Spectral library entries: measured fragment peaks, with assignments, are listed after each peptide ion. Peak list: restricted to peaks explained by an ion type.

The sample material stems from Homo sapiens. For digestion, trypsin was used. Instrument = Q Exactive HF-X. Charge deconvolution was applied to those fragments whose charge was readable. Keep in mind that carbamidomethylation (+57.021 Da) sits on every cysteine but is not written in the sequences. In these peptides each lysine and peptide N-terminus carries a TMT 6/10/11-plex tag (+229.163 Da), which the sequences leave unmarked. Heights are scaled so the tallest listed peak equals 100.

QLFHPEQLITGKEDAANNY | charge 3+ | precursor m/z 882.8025
101.071 5 immonium Q
110.071 35 immonium H
120.081 6 immonium F
136.076 13 immonium Y
199.108 11 int(PE-28)
214.155 3 int(QL-28)
227.103 22 int(PE)
229.094 4 int(NN)
230.171 31 intact tag
235.120 5 int(HP)
242.150 3 int(QL)
258.109 3 int(EQ)
279.098 5 y(2)-17
296.126 4 y(2)
330.235 4 a(1)
355.162 49 int(PEQ)
358.230 23 b(1)
393.141 3 y(3)-17
443.319 5 a(2)
468.246 13 int(PEQL)
471.314 35 b(2)
516.336 4 int(TGK)
590.387 10 a(3)
618.383 77 b(3)
659.357 6 int(GKED)
727.447 40 a(4)
755.442 100 b(4)
760.406 12 y(12)-18^2
852.495 5 b(5)
953.543 22 a(6)
981.537 51 b(6)
1081.602 19 a(7)
1109.597 87 b(7)
1194.686 12 a(8)
1210.594 6 y(9)
1222.682 31 b(8)
1294.615 5 y(10)-17
1311.640 11 y(10)
1335.765 5 b(9)
1418.805 3 b(10)-18
1424.725 5 y(11)
2095.166 11 b(14)
2166.199 4 b(15)
Reliability: 98%